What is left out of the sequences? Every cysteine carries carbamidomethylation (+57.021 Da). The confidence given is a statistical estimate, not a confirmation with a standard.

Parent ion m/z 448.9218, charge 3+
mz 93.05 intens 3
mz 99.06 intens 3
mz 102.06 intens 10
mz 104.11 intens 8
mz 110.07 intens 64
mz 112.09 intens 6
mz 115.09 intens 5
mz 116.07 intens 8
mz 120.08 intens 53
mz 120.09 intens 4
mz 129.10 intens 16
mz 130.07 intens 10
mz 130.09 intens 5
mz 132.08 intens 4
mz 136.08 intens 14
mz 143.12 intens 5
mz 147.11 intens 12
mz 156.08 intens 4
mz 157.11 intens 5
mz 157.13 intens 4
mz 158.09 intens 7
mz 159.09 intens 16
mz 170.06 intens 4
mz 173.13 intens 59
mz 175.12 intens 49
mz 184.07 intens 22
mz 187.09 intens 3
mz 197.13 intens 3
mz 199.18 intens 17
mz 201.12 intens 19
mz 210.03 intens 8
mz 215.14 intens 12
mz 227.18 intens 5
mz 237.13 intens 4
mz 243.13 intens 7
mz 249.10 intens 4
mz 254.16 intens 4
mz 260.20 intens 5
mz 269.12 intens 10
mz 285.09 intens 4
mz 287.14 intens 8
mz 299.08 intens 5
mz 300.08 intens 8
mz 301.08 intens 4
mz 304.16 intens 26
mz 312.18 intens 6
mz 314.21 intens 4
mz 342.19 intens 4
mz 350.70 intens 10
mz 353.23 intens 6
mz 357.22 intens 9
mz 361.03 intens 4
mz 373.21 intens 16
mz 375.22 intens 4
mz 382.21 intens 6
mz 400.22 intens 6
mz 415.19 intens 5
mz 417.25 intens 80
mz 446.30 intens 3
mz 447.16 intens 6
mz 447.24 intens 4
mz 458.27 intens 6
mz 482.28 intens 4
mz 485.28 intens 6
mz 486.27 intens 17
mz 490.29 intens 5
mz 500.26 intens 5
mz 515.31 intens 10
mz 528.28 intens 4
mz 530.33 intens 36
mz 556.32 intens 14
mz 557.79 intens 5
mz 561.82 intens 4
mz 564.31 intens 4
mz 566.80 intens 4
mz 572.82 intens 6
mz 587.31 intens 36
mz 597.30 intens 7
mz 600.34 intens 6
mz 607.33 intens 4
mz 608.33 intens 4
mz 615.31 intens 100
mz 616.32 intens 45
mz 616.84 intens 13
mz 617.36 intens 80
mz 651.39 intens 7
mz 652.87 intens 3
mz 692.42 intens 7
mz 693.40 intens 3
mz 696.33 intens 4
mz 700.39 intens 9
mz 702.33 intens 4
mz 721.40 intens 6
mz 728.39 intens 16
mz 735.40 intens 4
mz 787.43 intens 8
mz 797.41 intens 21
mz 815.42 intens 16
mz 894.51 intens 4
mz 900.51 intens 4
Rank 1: SLREEISLLER
Match probability: 0.99
Modified residues: none
Mass error: +2.0 ppm
Matched intensity: 55%
Protein match: Coiled-coil domain containing 136 (CCDC136, A0AC11DPZ9)
Location: 119-129
Species: Ovis aries
Marked peaks:
102.06 imm(E)
112.09 imm(R-NH3)
157.11 y1-H2O
158.09 y1-NH3
173.13 a2
175.12 y1
199.18 int(LL-CO)
201.12 b2
215.14 int(EI-CO)
227.18 int(LL)
243.13 int(EI)
287.14 y2-NH3
304.16 y2
314.21 int(ISL)
357.22 b3
400.22 y3-NH3
415.19 int(REE)
417.25 y3
458.27 a4
486.27 b4
528.28 int(LREE)
530.33 y4
564.31 y9-NH3(2+)
572.82 y9(2+)
587.31 a5
597.30 b5-H2O
615.31 b5
617.36 y5
700.39 a6
728.39 b6
787.43 a7
797.41 b7-H2O
815.42 b7

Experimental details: The sample was taken from Ovis aries. Recorded for this sample: strain: hair sheep. Proteins were subjected to digestion with trypsin. The instrument in this experiment was Q Exactive Plus.